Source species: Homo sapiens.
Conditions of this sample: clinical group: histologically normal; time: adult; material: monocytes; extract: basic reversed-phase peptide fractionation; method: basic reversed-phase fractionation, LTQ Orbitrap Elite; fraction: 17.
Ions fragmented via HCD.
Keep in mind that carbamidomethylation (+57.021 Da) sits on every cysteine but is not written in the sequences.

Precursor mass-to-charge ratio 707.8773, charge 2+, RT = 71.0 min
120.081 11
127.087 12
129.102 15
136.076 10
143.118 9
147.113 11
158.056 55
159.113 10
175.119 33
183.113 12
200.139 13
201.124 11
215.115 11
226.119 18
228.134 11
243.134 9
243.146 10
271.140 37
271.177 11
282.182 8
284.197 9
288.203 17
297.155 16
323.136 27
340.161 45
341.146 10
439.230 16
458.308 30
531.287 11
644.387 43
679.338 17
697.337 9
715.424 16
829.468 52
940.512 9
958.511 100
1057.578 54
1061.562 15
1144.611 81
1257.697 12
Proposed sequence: (carb)-NLSVENAWGILR 0.99
PTMs: carbamylation on the N-terminus
Formula: C62H99N19O19
Theoretical neutral mass: 1413.7365 Da
Share of listed intensity explained: 72%
Bond coverage: 10 of 11
From protein: Eukaryotic translation initiation factor 3 subunit D (EIF3D, O15371)
Protein's organism: Homo sapiens
Peak labels: b1 (158.06), y1 (175.12), int(LS-H2O) (183.11), int(LS) (201.12), a2 (243.15), b2 (271.14), y2-NH3 (271.18), int(GIL) (284.20), y2 (288.20), b3-H2O (340.16), b3-NH3 (341.15), b4-H2O (439.23), y4 (458.31), y5 (644.39), y6 (715.42), y7 (829.47), y8 (958.51), y9 (1057.58), y10 (1144.61), y11 (1257.70)